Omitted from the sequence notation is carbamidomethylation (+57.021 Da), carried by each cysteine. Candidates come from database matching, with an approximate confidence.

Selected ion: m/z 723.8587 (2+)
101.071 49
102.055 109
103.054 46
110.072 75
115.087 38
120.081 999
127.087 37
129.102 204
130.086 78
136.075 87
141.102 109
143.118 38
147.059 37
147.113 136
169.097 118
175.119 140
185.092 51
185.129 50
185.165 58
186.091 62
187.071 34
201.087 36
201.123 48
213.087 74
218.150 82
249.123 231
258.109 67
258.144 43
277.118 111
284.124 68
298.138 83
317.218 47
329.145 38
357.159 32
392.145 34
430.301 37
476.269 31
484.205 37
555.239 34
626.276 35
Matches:
1) FEDPAEGEAALVAK (0.90)
Modifications: none
Precursor mass error: -0.7 ppm
Matched intensity: 78%
Cleavages seen: 6 of 13
Neutral mass: 1445.703 Da
Stretches of unproven order: F1-E2, P4-A10
Fragment matches: y1 at 147.113, y2 at 218.150, y3 at 317.218, y4 at 430.301, b2 at 277.118, b3 at 392.145, y1-H2O at 129.102, y1-NH3 at 130.086, y2-NH3 at 201.123, a2 at 249.123, PA-CO internal at 141.102, PA internal at 169.097, DP-CO internal at 185.092, AL internal at 185.129, EG internal at 187.071, AE internal at 201.087, DP internal at 213.087, AEG internal at 258.109, DPA internal at 284.124, PAE internal at 298.138, GEAA internal at 329.145, PAEGE internal at 484.205, PAEGEA internal at 555.239, immonium E at 102.055, immonium F at 120.081

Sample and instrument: Digestion: trypsin. The fragments were produced by HCD.